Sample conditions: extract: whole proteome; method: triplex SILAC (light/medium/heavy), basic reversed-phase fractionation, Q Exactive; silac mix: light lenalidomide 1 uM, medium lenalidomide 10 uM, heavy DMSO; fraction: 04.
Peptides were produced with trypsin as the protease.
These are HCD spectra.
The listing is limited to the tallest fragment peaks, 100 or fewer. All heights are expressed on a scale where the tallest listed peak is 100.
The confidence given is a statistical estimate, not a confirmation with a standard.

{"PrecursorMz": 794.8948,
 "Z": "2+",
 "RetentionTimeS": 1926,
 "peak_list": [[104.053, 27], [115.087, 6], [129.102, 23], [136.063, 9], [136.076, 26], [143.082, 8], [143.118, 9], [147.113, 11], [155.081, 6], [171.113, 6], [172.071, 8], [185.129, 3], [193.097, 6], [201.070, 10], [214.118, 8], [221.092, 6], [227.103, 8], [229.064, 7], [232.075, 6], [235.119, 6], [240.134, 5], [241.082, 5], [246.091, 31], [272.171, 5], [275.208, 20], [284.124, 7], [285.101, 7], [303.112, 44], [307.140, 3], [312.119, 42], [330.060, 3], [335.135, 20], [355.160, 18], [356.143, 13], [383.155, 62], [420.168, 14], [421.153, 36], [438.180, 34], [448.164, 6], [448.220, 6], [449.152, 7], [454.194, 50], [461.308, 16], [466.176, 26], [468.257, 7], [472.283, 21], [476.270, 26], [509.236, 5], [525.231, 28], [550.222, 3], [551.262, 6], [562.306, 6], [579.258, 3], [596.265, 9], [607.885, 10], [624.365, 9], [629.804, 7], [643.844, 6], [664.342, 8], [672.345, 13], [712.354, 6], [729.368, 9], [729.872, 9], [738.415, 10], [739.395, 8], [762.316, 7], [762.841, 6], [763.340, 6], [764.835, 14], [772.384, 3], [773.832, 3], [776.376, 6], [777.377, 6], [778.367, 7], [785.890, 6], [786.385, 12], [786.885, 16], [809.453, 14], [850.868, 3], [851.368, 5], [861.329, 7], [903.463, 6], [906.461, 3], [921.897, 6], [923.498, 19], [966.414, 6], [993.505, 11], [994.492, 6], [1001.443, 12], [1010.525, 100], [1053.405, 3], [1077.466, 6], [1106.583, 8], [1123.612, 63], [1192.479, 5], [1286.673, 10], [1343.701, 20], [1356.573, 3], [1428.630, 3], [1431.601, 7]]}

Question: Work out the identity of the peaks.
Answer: 147.113 (y1), 275.208 (y2), 461.308 (y4), 624.365 (y5), 738.415 (y6), 809.453 (y7), 923.498 (y8), 1010.525 (y9), 1123.612 (y10), 562.306 (y10++), 1286.673 (y11), 643.844 (y11++), 1343.701 (y12), 672.345 (y12++), 729.368 (y13++), 246.091 (b2), 303.112 (b3), 466.176 (b4), 579.258 (b5), 851.368 (b8), 129.102 (y1-H2O), 906.461 (y8-NH3), 993.505 (y9-NH3), 1106.583 (y10-NH3), 229.064 (b2-NH3), 285.101 (b3-H2O), 448.164 (b4-H2O), 449.152 (b4-NH3), 762.316 (b7-H2O), 438.180 (a4), 551.262 (a5), 785.890 (parent-H2O++), 786.385 (parent-NH3++), 172.071 (int. NG), 193.097 (int. GY-CO), 221.092 (int. GY), 335.135 (int. NGY), 448.220 (int. NGYI), 104.053 (imm(M)), 136.076 (imm(Y)), 729.872 (y13++ iso1), 786.885 (parent-NH3++ iso1)

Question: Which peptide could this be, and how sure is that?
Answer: MNGYISNANYSVKK (confidence 99%)

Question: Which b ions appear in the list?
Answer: b2, b3, b4, b5 and b8.

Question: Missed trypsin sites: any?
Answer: The missed-cleavage count is 1, with no cut after K13.

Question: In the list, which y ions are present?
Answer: y1, y2, y4, y5, y6, y7, y8, y9, y10, y11, y12 and y13.